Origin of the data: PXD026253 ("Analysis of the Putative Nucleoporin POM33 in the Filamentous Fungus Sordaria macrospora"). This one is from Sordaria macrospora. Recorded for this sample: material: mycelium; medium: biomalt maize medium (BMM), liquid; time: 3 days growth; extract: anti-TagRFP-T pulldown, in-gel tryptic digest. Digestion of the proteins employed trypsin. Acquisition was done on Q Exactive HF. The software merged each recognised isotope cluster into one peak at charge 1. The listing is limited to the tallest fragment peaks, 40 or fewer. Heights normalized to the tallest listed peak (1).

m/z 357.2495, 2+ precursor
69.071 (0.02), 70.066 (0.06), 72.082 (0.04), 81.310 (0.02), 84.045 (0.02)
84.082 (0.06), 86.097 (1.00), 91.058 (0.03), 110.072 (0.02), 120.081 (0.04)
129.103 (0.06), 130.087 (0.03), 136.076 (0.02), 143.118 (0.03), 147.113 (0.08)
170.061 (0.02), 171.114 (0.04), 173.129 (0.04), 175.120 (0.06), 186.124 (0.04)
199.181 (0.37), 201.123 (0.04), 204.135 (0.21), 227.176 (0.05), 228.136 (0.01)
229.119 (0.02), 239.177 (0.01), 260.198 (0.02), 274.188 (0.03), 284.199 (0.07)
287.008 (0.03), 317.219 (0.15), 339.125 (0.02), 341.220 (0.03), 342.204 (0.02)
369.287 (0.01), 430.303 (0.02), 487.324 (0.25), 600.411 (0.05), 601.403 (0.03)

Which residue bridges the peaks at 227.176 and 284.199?
The residue matching the gap of 57.023 is glycine (G), residue mass 57.021.

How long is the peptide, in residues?
A total of 7 residues.

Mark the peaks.
- 147.113: y1
- 204.135: y2
- 317.219: y3
- 430.303: y4
- 487.324: y5
- 600.411: y6
- 227.176: b2
- 284.199: b3
- 129.103: y1-H2O
- 130.087: y1-NH3
- 186.124: y2-H2O
- 199.181: a2
- 143.118: IG-CO internal
- 171.114: IG internal
- 341.220: GLIG internal
- 84.082: K-NH3 immonium
- 86.097: L/I immonium

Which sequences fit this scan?
LIGLIGK
P(correct): 0.99

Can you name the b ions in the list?
b2 and b3.

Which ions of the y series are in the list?
y1, y2, y3, y4, y5 and y6.